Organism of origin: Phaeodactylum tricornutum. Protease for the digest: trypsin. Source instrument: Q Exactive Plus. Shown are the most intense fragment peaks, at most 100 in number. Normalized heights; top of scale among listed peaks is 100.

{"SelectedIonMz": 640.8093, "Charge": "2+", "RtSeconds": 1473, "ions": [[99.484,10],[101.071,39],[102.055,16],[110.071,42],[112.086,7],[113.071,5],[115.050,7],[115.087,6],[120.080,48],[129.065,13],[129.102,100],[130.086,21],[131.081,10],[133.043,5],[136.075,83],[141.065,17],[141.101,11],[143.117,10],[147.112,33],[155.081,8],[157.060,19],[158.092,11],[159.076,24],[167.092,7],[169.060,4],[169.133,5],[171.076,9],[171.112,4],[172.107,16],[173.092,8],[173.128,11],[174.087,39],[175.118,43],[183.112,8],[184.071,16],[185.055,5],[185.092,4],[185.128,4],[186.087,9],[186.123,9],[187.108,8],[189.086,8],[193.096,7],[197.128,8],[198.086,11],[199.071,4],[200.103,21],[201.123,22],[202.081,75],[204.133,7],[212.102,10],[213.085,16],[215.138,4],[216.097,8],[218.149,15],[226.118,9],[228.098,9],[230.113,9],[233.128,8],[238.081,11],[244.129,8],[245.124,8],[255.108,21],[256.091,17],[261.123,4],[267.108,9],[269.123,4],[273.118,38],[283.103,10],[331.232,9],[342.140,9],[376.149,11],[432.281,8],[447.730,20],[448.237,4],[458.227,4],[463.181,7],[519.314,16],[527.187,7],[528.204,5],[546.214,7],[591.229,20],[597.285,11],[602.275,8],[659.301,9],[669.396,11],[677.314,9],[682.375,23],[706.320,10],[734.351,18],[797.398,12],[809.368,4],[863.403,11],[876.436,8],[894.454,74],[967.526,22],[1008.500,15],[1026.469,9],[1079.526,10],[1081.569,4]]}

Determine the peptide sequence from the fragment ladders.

Given a precursor m/z of 640.8093 and a charge of 2+, the neutral mass equals 1279.604 Da.

Take water plus a proton (19.018) as the start and read the y series from the C-terminus:
y1 147.112: +128.094 = K
y2 218.149: +71.037 = A
y3 331.232: +113.083 = L/I
y4 432.281: +101.049 = T
y5 519.314: +87.033 = S
y6 682.375: +163.061 = Y
y7 797.398: +115.023 = D
y8 894.454: +97.056 = P
y9 1008.500: +114.046 = N
y10 1079.526: +71.026 = A
Subtracting the last y ion from MH+: 201.09 = a gap consistent with N + S

The b ions, taken from the N-terminus, build up from a proton (1.007):
b2 202.081: +201.074 = a gap consistent with N + S
b3 273.118: +71.037 = A

From these steps alone: [gap 201.074]ANPDYSTLAK. I and L are not distinguished.

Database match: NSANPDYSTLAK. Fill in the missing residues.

- NS: calculated 201.075, observed 201.074
The whole peptide comes to 1279.604 Da, against 1279.604 measured.

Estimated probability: 0.99
Peaks accounted for: y1-H2O = 129.102, y1-NH3 = 130.086, Y immonium = 136.075, y1 = 147.112, a2 = 174.087, b2-H2O = 184.071, b2-NH3 = 185.055, y2-NH3 = 201.123, b2 = 202.081, y2 = 218.149, a3 = 245.124, b3-H2O = 255.108, b3-NH3 = 256.091, b3 = 273.118, y3 = 331.232, internal PDY = 376.149, y4 = 432.281, y8^2 = 447.730, internal PDYS = 463.181, y5 = 519.314, internal PDYSTL = 677.314, y6 = 682.375, y7 = 797.398, y8-H2O = 876.436, y8 = 894.454, y9 = 1008.500, y10 = 1079.526